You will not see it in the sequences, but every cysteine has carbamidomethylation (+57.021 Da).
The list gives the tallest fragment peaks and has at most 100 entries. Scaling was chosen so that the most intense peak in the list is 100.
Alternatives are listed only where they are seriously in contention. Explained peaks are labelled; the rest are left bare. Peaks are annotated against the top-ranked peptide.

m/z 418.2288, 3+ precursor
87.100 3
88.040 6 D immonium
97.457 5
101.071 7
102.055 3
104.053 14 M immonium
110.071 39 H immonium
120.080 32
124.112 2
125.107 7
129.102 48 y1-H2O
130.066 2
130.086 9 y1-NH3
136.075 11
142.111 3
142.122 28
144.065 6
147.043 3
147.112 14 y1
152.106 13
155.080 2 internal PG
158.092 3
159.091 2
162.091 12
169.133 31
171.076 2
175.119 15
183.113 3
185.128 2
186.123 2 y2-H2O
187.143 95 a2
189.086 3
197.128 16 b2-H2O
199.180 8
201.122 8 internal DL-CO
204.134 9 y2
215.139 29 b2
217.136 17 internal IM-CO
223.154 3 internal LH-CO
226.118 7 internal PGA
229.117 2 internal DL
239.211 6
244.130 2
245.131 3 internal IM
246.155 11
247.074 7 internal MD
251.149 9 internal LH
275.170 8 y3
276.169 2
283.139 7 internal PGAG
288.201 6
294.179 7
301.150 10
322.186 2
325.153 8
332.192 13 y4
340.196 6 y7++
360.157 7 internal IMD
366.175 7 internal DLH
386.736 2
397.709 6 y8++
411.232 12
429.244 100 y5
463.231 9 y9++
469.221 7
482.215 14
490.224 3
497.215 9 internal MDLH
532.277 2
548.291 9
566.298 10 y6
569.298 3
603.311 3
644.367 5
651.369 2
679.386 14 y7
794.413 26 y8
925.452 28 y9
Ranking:
#1 LTIMDLHPGAGK - 0.99
Modified residues: none | Mass error: +0.0 ppm | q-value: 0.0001 | Observed mass: 1251.665 Da

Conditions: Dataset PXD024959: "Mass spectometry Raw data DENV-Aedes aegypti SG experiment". Species in the dataset: Aedes aegypti and Dengue virus. Protease: trypsin.